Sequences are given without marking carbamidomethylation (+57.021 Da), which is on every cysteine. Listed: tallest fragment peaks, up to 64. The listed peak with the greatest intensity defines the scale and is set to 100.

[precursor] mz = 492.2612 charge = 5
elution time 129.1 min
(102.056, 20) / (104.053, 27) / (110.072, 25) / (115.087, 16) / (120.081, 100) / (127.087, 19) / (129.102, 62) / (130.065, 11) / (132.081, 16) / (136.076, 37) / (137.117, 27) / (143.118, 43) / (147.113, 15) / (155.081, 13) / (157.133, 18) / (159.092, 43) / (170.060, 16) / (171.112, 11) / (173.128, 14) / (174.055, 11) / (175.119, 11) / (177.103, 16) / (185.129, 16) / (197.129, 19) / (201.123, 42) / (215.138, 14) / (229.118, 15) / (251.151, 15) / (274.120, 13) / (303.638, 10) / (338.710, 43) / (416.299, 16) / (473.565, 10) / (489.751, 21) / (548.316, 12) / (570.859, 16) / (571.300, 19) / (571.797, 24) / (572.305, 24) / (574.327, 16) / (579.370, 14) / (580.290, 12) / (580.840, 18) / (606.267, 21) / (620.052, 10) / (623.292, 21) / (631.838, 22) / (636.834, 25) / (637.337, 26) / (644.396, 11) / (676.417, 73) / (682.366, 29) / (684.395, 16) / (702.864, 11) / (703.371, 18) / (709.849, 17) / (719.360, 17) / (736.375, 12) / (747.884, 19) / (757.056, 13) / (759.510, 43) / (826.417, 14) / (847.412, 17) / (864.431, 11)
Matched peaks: 147.11 = y1 +K; 416.30 = y3 +LR; 579.37 = y4 +Y; 676.42 = y5 +P; 338.71 = y5++; 574.33 = y9++; 631.84 = y10++ +N(deam); 682.37 = y11++ +T; 747.88 = y12++ +M; 623.29 = b5; 736.38 = b6 +I; 864.43 = b8 +AG; 129.10 = y1-H2O; 102.06 = E immonium; 104.05 = M immonium; 110.07 = H immonium; 136.08 = Y immonium; 159.09 = W immonium
Proposed sequence: WAHLDIAGVMTN(deam)KDEVPYLRK
ID confidence: 0.99
Mods: deamidation on N12
Elemental formula: C111H173N29O32S
Share of listed intensity explained: 36%
Taxon: Homo sapiens
Neutral mass: 2456.270 Da
Order not shown by the fragments: W1-D5, A7-G8, K13-V16, L19-R20

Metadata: The sample is from Homo sapiens. Experimental condition: material: prostate tissue, FFPE radical prostatectomy; extract: whole cell protein extract, FASP digest; method: super-SILAC spike-in, SAX fractionation, Q Exactive. Digestion enzyme: trypsin. Precursor fragmentation: HCD.